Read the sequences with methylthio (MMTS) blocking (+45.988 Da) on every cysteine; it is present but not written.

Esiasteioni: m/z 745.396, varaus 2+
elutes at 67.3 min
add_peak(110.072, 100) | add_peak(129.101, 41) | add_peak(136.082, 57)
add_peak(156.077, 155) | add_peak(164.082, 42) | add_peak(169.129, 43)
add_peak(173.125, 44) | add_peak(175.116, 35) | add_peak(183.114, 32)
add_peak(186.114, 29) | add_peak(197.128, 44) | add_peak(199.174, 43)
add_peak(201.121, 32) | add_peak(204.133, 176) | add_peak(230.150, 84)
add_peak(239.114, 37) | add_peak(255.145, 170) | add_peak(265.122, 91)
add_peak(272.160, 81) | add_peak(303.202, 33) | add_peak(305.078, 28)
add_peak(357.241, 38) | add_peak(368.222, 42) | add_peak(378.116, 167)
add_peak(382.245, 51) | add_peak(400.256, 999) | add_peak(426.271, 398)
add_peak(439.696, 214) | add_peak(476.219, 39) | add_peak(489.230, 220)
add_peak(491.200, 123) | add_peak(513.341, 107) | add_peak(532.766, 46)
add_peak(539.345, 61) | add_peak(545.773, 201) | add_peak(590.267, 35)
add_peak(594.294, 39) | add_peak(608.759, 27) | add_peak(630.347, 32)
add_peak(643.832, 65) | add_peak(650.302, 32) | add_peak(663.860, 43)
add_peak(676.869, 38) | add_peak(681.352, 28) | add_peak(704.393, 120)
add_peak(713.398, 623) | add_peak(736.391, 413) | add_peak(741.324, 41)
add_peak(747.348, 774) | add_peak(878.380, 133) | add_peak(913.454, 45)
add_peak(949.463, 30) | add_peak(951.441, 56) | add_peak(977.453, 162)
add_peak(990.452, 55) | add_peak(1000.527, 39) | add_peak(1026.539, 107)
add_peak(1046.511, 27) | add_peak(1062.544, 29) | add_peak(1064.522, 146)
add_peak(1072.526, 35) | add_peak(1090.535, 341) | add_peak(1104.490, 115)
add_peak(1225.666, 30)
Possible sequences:
* [Delta:H(2)C(2)]-HTM[Oxidation]ESLHVIPVGK (75%)
* none of these (25%)
Peak labels: H immonium at 110.072 | y1-18 at 129.101 | b1 at 164.082 | PV internal at 197.128 | y2 at 204.133 | y3 at 303.202 | y4-18 at 382.245 | y4 at 400.256 | b7^2+ at 439.696 | b8^2+ at 489.230 | y5 at 513.341 | b9^2+ at 545.773 | b10^2+ at 594.294 | b11^2+ at 643.832 | y12^2+ at 663.860 | prec-64^2+ at 713.398 | prec-18^2+ at 736.391 | b6 at 741.324 | b7 at 878.380 | b8-64 at 913.454 | a8 at 949.463 | b8 at 977.453 | b9-64 at 1026.539 | a9 at 1062.544 | b9-18 at 1072.526 | b9 at 1090.535 | y11 at 1225.666

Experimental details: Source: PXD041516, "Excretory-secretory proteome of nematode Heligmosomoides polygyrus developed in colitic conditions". Biological source: Heligmosomoides polygyrus bakeri. Recorded for this sample: material: excretory-secretory products; time: L4 stage (6 days post infection). Digestion was done with trypsin. Instrument of acquisition: LTQ Orbitrap Elite.